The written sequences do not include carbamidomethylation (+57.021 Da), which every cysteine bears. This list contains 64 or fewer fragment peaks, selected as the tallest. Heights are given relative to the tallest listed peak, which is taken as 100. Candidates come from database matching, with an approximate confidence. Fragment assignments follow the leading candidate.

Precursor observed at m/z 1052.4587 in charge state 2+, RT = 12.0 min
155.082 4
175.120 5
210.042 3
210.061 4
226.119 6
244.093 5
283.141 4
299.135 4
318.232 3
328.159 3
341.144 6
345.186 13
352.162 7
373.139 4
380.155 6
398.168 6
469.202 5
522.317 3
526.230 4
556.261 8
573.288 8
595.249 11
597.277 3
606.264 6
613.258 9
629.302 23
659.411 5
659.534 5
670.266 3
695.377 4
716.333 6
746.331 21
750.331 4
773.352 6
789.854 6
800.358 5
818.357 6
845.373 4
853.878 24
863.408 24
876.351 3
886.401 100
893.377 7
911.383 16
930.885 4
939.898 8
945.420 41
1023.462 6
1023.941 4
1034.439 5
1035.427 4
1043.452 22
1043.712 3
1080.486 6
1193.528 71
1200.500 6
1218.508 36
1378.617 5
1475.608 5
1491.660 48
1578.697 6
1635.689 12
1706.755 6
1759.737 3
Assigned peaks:
ion	m/z
y1	175.120
y3	345.186
y6	629.302
y7	716.333
y8	773.352
y9	886.401
y10	1023.462
y11	1080.486
y12	1193.528
y12²⁺	597.277
y14	1378.617
y15	1491.660
y15²⁺	746.331
y16	1578.697
y16²⁺	789.854
y17	1635.689
y17²⁺	818.357
y18	1706.755
y18²⁺	853.878
y20²⁺	939.898
y22²⁺	1023.941
b2	155.082
b3	226.119
b4	283.141
b5	398.168
b6	469.202
b7	526.230
b8	613.258
b11	911.383
b14	1218.508
b17	1475.608
b20	1759.737
y3-NH3	328.159
y18-NH3²⁺	845.373
y20-H2O²⁺	930.885
b5-H2O	380.155
b8-H2O	595.249
b11-H2O	893.377
b14-H2O	1200.500
precursor-H2O²⁺	1043.452
int. AGD	244.093
int. P[Oxidation]GQ	299.135
int. PAGD	341.144
int. P[Oxidation]GQP[Oxidation]GH	606.264
Peptide matches:
1. GPAGDAGSP[Oxidation]GQP[Oxidation]GHP[Oxidation]GSP[Oxidation]GNP[Oxidation]GR (0.75)
2. other (0.25)
Observed mass: 2102.903 Da

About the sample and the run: Species listed for the study: Caenorhabditis elegans and Homo sapiens. The proteins underwent trypsin digestion. The spectra come from Q Exactive HF, and fragmentation was by HCD.